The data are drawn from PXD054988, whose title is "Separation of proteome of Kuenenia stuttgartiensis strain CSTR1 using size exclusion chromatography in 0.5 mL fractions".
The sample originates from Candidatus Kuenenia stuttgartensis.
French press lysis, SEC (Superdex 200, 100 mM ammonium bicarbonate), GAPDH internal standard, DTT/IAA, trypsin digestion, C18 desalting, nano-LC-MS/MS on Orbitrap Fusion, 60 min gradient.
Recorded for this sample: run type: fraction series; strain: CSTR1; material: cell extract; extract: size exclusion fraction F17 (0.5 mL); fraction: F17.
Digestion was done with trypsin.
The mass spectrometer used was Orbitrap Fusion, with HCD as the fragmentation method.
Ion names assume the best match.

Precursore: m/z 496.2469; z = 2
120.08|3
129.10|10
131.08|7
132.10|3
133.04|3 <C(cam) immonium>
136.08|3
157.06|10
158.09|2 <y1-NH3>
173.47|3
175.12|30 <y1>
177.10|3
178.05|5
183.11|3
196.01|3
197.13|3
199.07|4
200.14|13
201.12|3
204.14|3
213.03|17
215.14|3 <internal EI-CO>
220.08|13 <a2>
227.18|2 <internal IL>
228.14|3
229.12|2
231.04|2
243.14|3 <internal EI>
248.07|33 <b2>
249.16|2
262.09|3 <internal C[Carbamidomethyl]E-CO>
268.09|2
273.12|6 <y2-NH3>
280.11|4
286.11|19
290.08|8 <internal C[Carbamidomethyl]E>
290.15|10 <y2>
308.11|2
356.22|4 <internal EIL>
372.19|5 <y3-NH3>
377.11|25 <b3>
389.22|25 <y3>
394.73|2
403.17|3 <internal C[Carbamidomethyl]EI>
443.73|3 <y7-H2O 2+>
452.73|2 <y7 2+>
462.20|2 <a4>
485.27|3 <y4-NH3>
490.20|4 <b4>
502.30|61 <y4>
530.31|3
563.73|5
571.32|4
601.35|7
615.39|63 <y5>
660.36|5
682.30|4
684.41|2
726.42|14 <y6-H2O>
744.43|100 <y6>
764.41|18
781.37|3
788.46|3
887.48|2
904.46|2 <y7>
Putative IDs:
- SC[Carbamidomethyl]EILVDR - 0.99
Elemental formula: C40H70N12O15S | Precursor error: -1.2 ppm | Bonds covered: 7 of 7 | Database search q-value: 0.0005 | Source protein: Diaminopimelate decarboxylase (lysa, Q1Q5N0) | Protein positions: 400-407 | Order taken from the database: none